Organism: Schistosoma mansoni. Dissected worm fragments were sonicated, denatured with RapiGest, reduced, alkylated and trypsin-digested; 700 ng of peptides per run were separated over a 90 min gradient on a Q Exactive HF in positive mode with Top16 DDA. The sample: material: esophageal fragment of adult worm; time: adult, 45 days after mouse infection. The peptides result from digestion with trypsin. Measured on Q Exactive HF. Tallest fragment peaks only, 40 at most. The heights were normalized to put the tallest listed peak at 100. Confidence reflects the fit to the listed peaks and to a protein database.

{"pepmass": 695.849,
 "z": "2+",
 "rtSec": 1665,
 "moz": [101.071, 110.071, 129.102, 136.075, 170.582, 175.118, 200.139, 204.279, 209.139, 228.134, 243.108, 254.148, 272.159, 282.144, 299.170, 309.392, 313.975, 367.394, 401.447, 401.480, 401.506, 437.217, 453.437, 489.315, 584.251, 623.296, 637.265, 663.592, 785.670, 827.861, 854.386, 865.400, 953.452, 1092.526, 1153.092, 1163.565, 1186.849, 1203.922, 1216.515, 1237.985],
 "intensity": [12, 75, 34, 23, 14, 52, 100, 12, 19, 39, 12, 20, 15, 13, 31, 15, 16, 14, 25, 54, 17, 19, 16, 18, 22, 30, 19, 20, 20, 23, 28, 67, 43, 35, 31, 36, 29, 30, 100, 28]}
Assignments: 623.296 is y6 | 865.400 is y8 | 1092.526 is y10 | 1163.565 is y11 | 228.134 is b2 | 299.170 is b3 | 129.102 is y1-H2O | 282.144 is b3-NH3 | 200.139 is a2 | 101.071 is imm Q
Best match: NLANLNQTSSNSK (highly likely)
Modified residues: none; Molecular formula: C55H95N19O23; Bond coverage: 4 of 12; Neutral mass: 1389.683 Da; Order not fixed by the main ion series: N1-L2, N4-L5, N6-Q7, T8-K13